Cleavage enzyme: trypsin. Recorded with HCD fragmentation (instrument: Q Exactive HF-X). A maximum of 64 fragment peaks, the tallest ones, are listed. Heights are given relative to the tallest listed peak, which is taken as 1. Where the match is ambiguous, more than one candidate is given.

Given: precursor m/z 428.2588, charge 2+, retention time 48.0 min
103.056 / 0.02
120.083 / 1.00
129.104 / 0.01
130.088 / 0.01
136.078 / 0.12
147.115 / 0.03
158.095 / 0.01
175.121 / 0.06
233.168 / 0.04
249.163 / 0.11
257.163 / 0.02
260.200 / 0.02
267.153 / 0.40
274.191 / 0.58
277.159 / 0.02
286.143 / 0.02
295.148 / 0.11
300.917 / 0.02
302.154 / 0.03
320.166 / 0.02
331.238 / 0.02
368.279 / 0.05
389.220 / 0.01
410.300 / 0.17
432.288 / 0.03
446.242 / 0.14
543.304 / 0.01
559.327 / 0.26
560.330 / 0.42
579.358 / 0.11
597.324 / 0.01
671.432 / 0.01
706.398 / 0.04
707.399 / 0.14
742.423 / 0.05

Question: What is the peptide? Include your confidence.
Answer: LYFTALK
Match confidence: 0.99
Could also be: -

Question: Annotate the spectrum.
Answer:
120.083 immonium F
129.104 y1-H2O
130.088 y1-NH3
136.078 immonium Y
147.115 y1
249.163 a2
260.200 y2
277.159 b2
302.154 int. FTA-H2O
320.166 int. FTA
331.238 y3
432.288 y4
579.358 y5
742.423 y6

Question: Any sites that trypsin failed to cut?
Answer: No, none.

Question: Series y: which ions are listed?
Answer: y1, y2, y3, y4, y5 and y6.

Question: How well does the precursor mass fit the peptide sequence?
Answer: Calculated m/z: 428.2524; error: +15.0 ppm.